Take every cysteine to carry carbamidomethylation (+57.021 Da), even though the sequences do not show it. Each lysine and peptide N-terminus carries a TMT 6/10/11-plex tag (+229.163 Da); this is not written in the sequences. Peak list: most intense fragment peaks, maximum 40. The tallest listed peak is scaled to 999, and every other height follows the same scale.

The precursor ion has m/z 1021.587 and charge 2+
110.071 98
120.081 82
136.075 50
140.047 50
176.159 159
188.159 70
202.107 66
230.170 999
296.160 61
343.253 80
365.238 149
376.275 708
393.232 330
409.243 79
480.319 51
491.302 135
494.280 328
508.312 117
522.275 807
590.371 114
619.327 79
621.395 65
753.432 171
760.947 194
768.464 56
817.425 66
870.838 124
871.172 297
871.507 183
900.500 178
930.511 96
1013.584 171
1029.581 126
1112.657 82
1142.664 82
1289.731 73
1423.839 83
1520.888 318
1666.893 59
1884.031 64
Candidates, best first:
1. YEPPTLVLFYVDK [very high, 99%]
Modifications: only the fixed ones; Molecular formula: C94[13C]8H154N16[15N]2O25; Theoretical neutral mass: 2041.1542 Da; Cleavages seen: 11 of 12; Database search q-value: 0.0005; Protein: Centrosomal protein of 19 kDa (NEMVEDRAFT_v1g242531, A7S374); Position in protein: 11-23; Taxon: Nematostella vectensis; Order not shown by the fragments: P4-T5
Assigned peaks:
| m/z | ion |
|---|---|
| 120.081 | immonium F |
| 136.075 | immonium Y |
| 230.170 | intact tag |
| 296.160 | PPT internal |
| 365.238 | a1 |
| 376.275 | y1 |
| 393.232 | b1 |
| 409.243 | PPTL internal |
| 491.302 | y2 |
| 494.280 | a2 |
| 508.312 | PPTLV internal |
| 522.275 | b2 |
| 590.371 | y3 |
| 619.327 | b3 |
| 621.395 | PPTLVL internal |
| 753.432 | y4 |
| 760.947 | y11^2+ |
| 817.425 | b5 |
| 900.500 | y5 |
| 930.511 | b6 |
| 1013.584 | y6 |
| 1029.581 | b7 |
| 1112.657 | y7 |
| 1142.664 | b8 |
| 1289.731 | b9 |
| 1423.839 | y10 |
| 1520.888 | y11 |
| 1666.893 | b12 |

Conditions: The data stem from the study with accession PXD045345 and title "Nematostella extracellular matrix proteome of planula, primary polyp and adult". The sample comes from Nematostella vectensis. Conditions of this sample: material: decellularized mesoglea (extracellular matrix). The proteins had been digested by trypsin. These spectra were measured on Q Exactive.